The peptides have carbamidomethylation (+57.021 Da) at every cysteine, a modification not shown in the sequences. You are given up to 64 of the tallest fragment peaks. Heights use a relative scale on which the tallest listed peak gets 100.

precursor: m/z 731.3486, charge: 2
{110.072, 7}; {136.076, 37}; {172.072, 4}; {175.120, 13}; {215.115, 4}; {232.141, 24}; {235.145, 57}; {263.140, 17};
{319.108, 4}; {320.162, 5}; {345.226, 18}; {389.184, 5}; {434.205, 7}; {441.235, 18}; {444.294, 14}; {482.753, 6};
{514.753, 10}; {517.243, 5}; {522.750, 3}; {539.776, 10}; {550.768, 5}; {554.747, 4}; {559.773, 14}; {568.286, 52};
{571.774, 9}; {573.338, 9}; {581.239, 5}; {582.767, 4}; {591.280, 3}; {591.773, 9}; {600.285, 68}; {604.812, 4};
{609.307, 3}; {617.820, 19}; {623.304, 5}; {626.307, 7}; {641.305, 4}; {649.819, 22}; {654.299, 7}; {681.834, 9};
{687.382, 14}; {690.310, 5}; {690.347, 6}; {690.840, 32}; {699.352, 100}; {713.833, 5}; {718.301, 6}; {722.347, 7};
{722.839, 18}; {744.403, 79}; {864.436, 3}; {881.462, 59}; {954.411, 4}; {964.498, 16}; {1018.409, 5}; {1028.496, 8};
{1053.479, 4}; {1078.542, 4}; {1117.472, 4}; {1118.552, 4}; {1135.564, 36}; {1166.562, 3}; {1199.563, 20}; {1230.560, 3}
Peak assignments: y1 +R 175.120, y2 +G 232.141, y3 +L 345.226, y4 +V 444.294, y5 +E 573.338, y6 +N 687.382, y7 +G 744.403, y8 +H 881.462, y8++ 441.235, y9 +M[+15.9949] 1028.496, y9++ 514.753, y10++ +N 571.774, y11 +G 1199.563, y11++ 600.285, y12++ +V 649.819, b2 +YV 263.140, b3 +G 320.162, b4 +N 434.205, b5 +M[+15.9949] 581.239, b6 +H 718.301, b9 +GNE 1018.409, b10 +V 1117.472, b11 +L 1230.560, y2-NH3 215.115, y8-NH3 864.436, y9-CH4SO 964.498, y9-CH4SO++ 482.753, y10-CH4SO 1078.542, y10-CH4SO++ 539.776, y11-CH4SO 1135.564, y11-CH4SO++ 568.286, y11-H2O++ 591.280, y11-NH3++ 591.773, y12-CH4SO++ 617.820, y12-NH3++ 641.305, b5-CH4SO 517.243, b6-CH4SO 654.299, b9-CH4SO 954.411, b10-CH4SO 1053.479, b11-CH4SO 1166.562, a2 235.145, precursor-CH4SO++ 699.352, precursor-H2O++ 722.347, precursor-NH3++ 722.839, GN internal 172.072, GNM[+15.9949] internal 319.108, H immonium 110.072, Y immonium 136.076
Proposed peptide: YVGNM[+15.9949]HGNEVLGR (near certain)
Modified residues: oxidation on M5 | Formula: C61H96N20O20S | Calculated monoisotopic mass: 1460.6830 Da | Intensity explained: 88% | Backbone bonds with an ion: 12 of 12 | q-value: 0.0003 | Species: Mus musculus | Order taken from the database: none

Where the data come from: Sample from Mus musculus. Sample conditions: material: blood plasma. Digest: trypsin. Fragmentation mode: HCD.